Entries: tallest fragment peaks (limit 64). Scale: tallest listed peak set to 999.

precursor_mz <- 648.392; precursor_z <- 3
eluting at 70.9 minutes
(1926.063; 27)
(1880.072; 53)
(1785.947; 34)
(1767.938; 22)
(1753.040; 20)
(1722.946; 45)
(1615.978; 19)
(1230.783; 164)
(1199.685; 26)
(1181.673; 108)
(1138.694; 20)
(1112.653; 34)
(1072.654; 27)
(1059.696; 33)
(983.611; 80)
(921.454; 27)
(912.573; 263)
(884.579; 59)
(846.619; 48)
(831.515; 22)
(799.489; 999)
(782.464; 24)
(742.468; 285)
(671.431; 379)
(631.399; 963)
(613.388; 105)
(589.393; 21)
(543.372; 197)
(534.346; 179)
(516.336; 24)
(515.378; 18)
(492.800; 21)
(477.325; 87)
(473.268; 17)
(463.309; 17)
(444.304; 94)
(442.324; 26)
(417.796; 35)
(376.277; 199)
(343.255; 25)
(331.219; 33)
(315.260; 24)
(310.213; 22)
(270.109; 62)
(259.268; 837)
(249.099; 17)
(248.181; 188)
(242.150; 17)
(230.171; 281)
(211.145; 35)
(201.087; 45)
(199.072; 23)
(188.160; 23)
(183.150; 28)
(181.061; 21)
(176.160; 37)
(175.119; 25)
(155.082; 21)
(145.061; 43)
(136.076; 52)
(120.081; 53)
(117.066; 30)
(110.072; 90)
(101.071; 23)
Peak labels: 799.489 b6; 631.399 y4; 671.431 b4; 742.468 b5; 230.171 tag ion; 912.573 b7; 376.277 y1; 543.372 b3; 534.346 y3; 1181.673 b10-H2O; 613.388 y4-H2O; 444.304 b2; 477.325 y2; 983.611 b8; 884.579 a7; 201.087 int AE; 211.145 int LP; 1112.653 b9; 331.219 b1; 183.150 int LP-CO; 1199.685 b10; 782.464 b6-NH3; 516.336 y3-H2O; 101.071 immonium Q; 831.515 y6; 155.082 int PG; 515.378 a3; 242.150 int AGL
Sequence: (+229.16)-TLVQAGLAESLPGTK(+229.16) - very strong, 99%
PTMs: a TMT 6/10/11-plex tag on the N-terminus and a TMT 6/10/11-plex tag on K15
Elemental formula: C81[13C]8H153N19[15N]2O26
Calculated mass: 1942.1505 Da
Bonds covered: 14 of 14
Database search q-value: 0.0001
Source protein: Putative HTH-type transcriptional regulator YwgB (ywgB, P71047)
Residues: 48-62
Organism: Bacillus subtilis
Neutral mass: 1942.154 Da
Residues whose order the peaks leave open: none

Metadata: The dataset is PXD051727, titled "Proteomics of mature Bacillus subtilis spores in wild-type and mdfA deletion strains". The specimen is from Bacillus subtilis PY79. Experimental condition: strain: PY79; material: mature spores; extract: high pH reversed-phase peptide fraction; fraction: 6. Digestion: trypsin. Spectrometer: Orbitrap Fusion.